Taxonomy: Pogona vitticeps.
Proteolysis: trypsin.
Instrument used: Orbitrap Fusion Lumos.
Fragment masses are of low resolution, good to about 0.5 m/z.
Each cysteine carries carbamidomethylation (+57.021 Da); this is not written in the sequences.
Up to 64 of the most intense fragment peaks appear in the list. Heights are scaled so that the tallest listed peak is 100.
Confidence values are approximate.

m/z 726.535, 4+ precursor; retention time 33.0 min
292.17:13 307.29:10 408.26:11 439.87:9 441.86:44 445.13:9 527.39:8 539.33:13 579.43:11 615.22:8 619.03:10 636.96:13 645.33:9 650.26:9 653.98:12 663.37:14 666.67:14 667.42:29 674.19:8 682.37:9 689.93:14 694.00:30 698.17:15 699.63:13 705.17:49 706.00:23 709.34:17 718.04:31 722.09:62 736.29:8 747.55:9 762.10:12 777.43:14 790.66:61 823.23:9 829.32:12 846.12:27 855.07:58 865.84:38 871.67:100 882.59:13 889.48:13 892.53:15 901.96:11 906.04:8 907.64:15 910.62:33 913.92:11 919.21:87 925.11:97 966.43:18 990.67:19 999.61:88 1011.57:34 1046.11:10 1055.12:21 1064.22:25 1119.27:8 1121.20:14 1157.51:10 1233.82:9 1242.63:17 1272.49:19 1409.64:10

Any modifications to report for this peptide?
No, none.

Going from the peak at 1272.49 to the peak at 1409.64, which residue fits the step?
The gap amounts to 137.15; the matching residue is histidine (H) at residue mass 137.06.

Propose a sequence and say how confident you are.
MCKDQNECEEGIHDCDSKQMTCK
Conf.: 99%

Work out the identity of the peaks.
307.29: y2; 408.26: y3; 539.33: y4; 667.42: y5; 882.59: y7; 441.86: y7^2+; 1157.51: y9; 579.43: y9^2+; 1272.49: y10; 636.96: y10^2+; 1409.64: y11; 705.17: y11^2+; 762.10: y12^2+; 527.39: y13^3+; 855.07: y14^2+; 919.21: y15^2+; 999.61: y16^2+; 1064.22: y17^2+; 1121.20: y18^2+; 1242.63: y20^2+; 871.67: y21^3+; 925.11: y22^3+; 292.17: b2; 663.37: b5; 1011.57: b16^2+; 1119.27: b18^2+; 650.26: y5-NH3; 645.33: b5-H2O; 682.37: b11-H2O^2+; 1046.11: b17-H2O^2+; 777.43: b6 or y6-H2O; 790.66: y13^2+ or y19^3+; 1055.12: b17^2+ or y17-H2O^2+; 722.09: prec-H2O^4+

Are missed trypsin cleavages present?
2 in total, after K3 and K18.

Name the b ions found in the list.
b2, b5, b16 and b18.

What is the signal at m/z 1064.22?
mz=1064.22; ion=y17^2+; description=the last 17 residues (ECEEGIHDCDSKQMTCK), charge 2+

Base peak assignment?
m/z 871.67 is y21^3+: the last 21 residues (KDQNECEEGIHDCDSKQMTCK), charge 3+.